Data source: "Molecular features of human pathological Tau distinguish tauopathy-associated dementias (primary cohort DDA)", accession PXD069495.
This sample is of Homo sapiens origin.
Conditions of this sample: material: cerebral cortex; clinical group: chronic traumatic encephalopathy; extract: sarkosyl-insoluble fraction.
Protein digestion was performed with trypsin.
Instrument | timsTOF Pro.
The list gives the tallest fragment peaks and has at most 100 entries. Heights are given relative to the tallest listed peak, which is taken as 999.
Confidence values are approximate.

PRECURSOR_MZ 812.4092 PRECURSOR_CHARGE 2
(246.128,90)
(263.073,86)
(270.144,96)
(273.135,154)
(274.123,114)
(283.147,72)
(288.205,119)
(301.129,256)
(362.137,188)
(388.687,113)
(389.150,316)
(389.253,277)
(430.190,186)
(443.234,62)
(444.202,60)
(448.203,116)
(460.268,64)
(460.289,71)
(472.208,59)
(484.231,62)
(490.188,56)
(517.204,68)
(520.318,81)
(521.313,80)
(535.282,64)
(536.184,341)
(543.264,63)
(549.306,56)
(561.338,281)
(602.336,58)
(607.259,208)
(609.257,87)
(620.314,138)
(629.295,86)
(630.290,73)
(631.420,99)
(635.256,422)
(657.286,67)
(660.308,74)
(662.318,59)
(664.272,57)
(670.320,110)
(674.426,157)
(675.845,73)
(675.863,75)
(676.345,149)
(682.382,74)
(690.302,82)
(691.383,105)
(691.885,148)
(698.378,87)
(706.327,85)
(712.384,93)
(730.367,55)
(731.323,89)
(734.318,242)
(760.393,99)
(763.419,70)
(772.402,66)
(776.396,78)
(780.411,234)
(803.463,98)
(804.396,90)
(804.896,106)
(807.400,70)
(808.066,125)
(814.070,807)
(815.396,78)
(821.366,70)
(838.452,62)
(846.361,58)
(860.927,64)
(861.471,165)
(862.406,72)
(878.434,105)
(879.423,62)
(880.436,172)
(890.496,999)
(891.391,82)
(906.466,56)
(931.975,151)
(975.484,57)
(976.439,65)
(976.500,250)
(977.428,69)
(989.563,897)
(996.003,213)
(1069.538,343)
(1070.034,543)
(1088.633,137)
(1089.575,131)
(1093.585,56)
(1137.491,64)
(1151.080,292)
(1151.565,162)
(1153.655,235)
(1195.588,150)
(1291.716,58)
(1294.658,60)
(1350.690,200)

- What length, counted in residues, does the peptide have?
  Length: 14 residues.

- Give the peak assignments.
  288.205: y2, 389.253: y3, 460.289: y4, 561.338: y5, 674.426: y6, 803.463: y7, 890.496: y8, 989.563: y9, 1088.633: y10, 1350.690: y12, 675.845: y12²⁺, 274.123: b2, 389.150: b3, 536.184: b4, 635.256: b5, 734.318: b6, 821.366: b7, 670.320: b6-CH4SO, 246.128: a2, 607.259: a5, 706.327: a6, 780.411: precursor-CH4SO²⁺, 362.137: int. VDM[+15.9949]

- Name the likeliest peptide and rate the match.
  C[+71.0371]VDM[+15.9949]VVSELTATIR
Conf.: 99%

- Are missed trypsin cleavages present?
  No missed sites.